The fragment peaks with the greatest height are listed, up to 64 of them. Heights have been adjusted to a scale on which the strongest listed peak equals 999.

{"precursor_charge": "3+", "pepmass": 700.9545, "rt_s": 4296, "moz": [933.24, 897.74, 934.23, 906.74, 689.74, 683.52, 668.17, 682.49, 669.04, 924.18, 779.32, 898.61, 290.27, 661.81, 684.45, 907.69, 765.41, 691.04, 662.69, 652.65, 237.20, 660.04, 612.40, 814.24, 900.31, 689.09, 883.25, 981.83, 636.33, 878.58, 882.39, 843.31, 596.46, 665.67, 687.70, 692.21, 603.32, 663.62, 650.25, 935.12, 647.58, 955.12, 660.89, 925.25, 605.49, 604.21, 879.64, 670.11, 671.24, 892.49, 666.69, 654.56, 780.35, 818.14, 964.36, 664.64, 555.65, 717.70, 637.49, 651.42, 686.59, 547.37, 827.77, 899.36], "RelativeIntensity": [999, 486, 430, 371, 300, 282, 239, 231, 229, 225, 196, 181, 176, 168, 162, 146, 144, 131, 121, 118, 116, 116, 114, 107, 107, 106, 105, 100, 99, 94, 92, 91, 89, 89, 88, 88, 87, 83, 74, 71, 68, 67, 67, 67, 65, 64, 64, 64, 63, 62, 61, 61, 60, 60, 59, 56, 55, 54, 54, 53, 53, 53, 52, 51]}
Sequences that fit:
* VHTEC[+71.0371]C[+57.0215]HGDLLEC[+57.0215]ADDR, low
Observed mass: 2099.842 Da
Annotated peaks: {"237.20": "b2", "290.27": "y2", "603.32": "b10-H2O 2+", "612.40": "b10 2+", "636.33": "y5", "637.49": "y5 isotope", "660.04": "b11-H2O 2+", "765.41": "y6", "818.14": "y13 2+", "878.58": "y7", "879.64": "y7 isotope", "882.39": "y14 2+", "897.74": "b15-H2O 2+", "906.74": "b15 2+", "933.24": "y15 2+"}

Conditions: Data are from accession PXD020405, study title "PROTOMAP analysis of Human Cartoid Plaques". Species sampled: Homo sapiens. The sample: material: carotid atherosclerotic plaque tissue; clinical group: carotid atherosclerosis; method: SDS-PAGE in-gel tryptic digest, label-free LC-MS/MS; fraction: gel band 9. Protease used: trypsin. Note that fragmentation was by CID. The fragment scans are low resolution (about ±0.5 m/z).